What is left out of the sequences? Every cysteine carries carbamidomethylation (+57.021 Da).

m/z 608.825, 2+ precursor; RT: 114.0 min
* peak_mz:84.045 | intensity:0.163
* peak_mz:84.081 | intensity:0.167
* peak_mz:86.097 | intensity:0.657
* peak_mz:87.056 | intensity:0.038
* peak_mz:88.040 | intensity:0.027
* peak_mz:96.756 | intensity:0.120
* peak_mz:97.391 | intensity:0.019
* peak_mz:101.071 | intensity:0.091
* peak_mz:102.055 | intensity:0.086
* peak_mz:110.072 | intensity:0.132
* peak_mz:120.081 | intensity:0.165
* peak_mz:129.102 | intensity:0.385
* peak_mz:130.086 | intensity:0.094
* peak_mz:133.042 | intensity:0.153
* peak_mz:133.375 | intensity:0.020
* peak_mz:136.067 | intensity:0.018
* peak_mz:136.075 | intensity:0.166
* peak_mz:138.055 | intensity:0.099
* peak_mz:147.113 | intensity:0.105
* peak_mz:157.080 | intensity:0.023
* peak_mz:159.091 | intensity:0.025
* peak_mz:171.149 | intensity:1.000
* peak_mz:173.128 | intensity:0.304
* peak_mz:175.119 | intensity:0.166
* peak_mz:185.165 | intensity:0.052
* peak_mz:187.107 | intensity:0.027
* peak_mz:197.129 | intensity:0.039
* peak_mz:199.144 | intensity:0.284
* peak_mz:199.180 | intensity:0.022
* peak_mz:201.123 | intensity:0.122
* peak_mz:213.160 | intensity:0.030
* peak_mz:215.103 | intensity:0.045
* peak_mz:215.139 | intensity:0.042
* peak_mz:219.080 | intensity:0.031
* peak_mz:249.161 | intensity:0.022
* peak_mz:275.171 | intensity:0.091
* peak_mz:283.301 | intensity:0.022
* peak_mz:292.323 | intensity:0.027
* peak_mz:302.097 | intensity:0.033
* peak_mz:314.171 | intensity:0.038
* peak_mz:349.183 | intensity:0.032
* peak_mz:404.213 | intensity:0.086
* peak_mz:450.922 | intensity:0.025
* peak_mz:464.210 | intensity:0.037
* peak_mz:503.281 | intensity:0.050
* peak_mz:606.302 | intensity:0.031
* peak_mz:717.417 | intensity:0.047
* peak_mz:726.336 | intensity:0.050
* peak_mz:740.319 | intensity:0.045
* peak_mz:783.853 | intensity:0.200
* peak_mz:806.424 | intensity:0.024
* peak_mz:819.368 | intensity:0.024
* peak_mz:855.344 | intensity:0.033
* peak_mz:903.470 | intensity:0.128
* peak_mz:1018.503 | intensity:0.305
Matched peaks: 147.113 (y1 +K); 275.171 (y3 +GA); 404.213 (y4 +E); 503.281 (y5 +V); 717.417 (y7 +TI); 903.470 (y9 +GE); 1018.503 (y10 +D); 199.144 (b2 +VV); 314.171 (b3 +D); 129.102 (y1-H2O); 130.086 (y1-NH3); 201.123 (y2-NH3); 171.149 (a2); 185.165 (int. IV-CO); 187.107 (int. VD-CO); 197.129 (int. TI-H2O); 213.160 (int. IV); 215.103 (int. VD); 215.139 (int. TI); 302.097 (int. DGE); 84.045 (E-H2O immonium); 84.081 (K-NH3 immonium); 86.097 (L/I immonium); 88.040 (D immonium); 102.055 (E immonium)
Possible peptides:
1. VVDGETIVEGAK (confidence 0.99)
PTMs: none | Share of listed intensity explained: 65% | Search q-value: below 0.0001

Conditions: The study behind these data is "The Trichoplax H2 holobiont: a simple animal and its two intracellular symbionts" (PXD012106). Species sampled: Trichoplax sp. H2. Sample conditions: material: whole animals. The sample was digested using trypsin. The instrument in this experiment was Q Exactive; ions were fragmented by HCD.